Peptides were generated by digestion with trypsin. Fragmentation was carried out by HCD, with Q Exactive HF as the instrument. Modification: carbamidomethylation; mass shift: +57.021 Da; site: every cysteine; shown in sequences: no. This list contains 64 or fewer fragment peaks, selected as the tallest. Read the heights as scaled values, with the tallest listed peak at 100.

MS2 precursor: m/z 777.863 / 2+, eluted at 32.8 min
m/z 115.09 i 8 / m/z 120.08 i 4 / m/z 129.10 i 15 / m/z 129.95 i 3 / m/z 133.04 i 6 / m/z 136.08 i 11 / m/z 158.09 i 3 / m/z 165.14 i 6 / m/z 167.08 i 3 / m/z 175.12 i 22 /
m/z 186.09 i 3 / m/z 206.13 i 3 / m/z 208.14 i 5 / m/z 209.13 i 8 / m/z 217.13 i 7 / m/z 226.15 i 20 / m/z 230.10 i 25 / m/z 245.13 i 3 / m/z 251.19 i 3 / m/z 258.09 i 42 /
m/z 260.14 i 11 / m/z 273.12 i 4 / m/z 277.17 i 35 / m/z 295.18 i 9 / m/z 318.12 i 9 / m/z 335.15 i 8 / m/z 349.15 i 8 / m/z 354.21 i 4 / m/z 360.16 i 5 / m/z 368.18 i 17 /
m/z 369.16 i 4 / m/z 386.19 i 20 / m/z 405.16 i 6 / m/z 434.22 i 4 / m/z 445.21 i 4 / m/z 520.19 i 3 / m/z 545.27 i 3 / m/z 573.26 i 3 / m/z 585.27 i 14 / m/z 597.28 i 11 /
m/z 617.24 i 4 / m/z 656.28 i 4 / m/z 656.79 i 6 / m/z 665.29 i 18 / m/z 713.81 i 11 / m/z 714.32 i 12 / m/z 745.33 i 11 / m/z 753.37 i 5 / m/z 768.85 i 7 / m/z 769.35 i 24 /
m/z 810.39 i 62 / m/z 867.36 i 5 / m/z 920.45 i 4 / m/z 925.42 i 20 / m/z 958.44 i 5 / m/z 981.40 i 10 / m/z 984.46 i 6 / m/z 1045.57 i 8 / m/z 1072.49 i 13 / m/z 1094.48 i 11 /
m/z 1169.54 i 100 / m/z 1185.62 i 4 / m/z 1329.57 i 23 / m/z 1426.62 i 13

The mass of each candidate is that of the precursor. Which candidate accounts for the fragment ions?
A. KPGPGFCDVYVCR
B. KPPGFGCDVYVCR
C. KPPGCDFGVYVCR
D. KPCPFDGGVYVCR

Candidate D, KPCPFDGGVYVCR. Compare the matched b and y ions: 10 for A, 10 for B, 11 for C and 17 for D.

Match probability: 99%
Annotated peaks: 1169.54 -> y10+, 810.39 -> y7+, 258.09 -> internal PC, 230.10 -> internal PC-CO, 769.35 -> prec-NH3++, 1329.57 -> y11+, 175.12 -> y1+, 925.42 -> y8+, 226.15 -> b2+, 386.19 -> b3+, 665.29 -> y11++, 368.18 -> b3-H2O+, 585.27 -> y10++, 1426.62 -> y12+, 1072.49 -> y9+, 745.33 -> b6+, 136.08 -> imm. Y, 597.28 -> y4+, 318.12 -> y2-NH3+, 209.13 -> b2-NH3+, 335.15 -> y2+, 768.85 -> prec-H2O++, 217.13 -> internal PF-CO, 133.04 -> imm. C(cam), 405.16 -> internal CPF, 656.79 -> y11-H2O++ isotope, 208.14 -> b2-H2O+, 753.37 -> y6+, 360.16 -> internal PFD, 958.44 -> b9+, 617.24 -> internal PCPFD, 120.08 -> imm. F, 369.16 -> b3-NH3+, 434.22 -> y3+, 656.28 -> y11-H2O++, 245.13 -> internal PF, 573.26 -> internal PFDGGV, 158.09 -> y1-NH3+, 520.19 -> internal CPFD